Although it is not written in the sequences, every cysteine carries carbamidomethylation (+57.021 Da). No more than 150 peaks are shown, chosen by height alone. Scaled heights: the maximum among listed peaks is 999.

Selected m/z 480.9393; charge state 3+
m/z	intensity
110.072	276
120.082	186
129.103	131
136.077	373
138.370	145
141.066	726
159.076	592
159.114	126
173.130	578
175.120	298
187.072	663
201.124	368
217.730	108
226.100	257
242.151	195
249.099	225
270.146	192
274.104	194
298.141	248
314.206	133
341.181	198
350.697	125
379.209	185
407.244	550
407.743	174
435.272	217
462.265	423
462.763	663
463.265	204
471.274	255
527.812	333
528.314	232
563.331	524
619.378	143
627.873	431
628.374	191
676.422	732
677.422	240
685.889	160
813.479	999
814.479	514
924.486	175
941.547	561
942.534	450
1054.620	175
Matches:
* ADSLIQHIQFLR, probability 99%
Modifications: none | Chemical formula: C65H105N19O18 | Species: Pogona vitticeps | Observed mass: 1439.796 Da | Order not fixed by the main ion series: A1-D2, F10-L11
Labelled peaks: y6+ 813.48 | y5+ 676.42 | b2+ 187.07 | y7-NH3++ 462.76 | a2+ 159.08 | internal-SL-CO 173.13 | y7+ 941.55 | y6++ 407.24 | y4+ 563.33 | y6+ iso1 814.48 | y10++ 627.87 | internal-SL 201.12 | y8++ 527.81 | y1+ 175.12 | imm. H 110.07 | y7++ 471.27 | y5+ iso1 677.42 | y8++ iso1 528.31 | y3+ 435.27 | y7-NH3++ iso1 463.27 | internal-IQ 242.15 | b3+ 274.10 | y10++ iso1 628.37 | imm. F 120.08 | internal-IQH 379.21 | y8+ 1054.62 | y6++ iso1 407.74

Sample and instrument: The study's record names Anolis carolinensis and Pogona vitticeps. The sample: material: back skin. Proteins were proteolysed with trypsin. Which instrument and fragmentation? Orbitrap Exploris 480 and HCD.